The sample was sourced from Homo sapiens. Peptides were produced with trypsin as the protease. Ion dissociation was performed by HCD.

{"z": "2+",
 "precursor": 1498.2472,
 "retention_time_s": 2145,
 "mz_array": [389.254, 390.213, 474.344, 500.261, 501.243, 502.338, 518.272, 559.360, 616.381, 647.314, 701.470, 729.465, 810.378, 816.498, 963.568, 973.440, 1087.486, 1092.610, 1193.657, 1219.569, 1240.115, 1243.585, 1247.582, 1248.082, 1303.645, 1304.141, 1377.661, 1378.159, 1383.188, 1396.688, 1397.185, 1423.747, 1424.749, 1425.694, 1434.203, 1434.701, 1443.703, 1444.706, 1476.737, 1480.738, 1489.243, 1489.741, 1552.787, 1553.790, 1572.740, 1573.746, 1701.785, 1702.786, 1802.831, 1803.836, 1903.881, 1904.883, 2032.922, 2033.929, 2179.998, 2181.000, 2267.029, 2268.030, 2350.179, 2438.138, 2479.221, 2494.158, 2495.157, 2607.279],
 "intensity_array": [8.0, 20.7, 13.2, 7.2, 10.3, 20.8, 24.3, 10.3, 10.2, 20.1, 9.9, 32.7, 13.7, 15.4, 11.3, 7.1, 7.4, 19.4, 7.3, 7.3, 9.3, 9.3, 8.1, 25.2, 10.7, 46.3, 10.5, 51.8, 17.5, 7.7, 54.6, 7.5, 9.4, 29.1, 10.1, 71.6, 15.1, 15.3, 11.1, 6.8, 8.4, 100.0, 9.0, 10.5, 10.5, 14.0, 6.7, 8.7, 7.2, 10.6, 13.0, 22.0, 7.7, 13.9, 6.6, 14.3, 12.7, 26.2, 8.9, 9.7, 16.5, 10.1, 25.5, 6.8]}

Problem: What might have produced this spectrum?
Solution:
1. KLFIGGLSFETTEESLRNYYEQWGK [almost certain]

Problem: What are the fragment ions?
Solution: 1489.741 = precursor-17^2+, 729.465 = b7, 1425.694 = y11-18, 2268.030 = y18 isotope, 2495.157 = y21 isotope, 518.272 = y4, 1904.883 = y15 isotope, 502.338 = b4, 390.213 = y3, 647.314 = y5, 1092.610 = b10, 816.498 = b8, 1444.706 = y11 isotope, 1443.703 = y11, 2181.000 = y17 isotope, 1573.746 = y12 isotope, 2033.929 = y16 isotope, 810.378 = y6, 474.344 = a4, 1903.881 = y15, 2267.029 = y18, 963.568 = b9, 1303.645 = b22^2+, 1803.836 = y14 isotope, 1553.790 = b14 isotope, 1377.661 = y23^2+, 1572.740 = y12, 501.243 = y4-17, 559.360 = b5, 616.381 = b6, 2494.158 = y21, 1434.203 = y24^2+, 701.470 = a7, 1424.749 = b13 isotope, 1243.585 = y9, 1552.787 = b14, 1702.786 = y13 isotope, 1489.243 = precursor-18^2+, 1247.582 = y21^2+, 389.254 = b3, 1396.688 = b23^2+, 2032.922 = y16, 1423.747 = b13, 1087.486 = y8, 1193.657 = b11, 500.261 = y4-18, 1802.831 = y14, 973.440 = y7, 1701.785 = y13, 2179.998 = y17

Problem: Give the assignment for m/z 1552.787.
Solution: The ion b14 accounts for m/z 1552.787: the first 14 residues (KLFIGGLSFETTEE), charge 1+.

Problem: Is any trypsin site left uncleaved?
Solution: The chain stayed uncut after K1 and R17, which makes 2.

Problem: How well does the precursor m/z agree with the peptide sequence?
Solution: m/z calculated: 1498.2454. Resulting error: +1.2 ppm.

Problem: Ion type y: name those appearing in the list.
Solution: y3, y4, y5, y6, y7, y8, y9, y11, y12, y13, y14, y15, y16, y17, y18, y21, y23 and y24.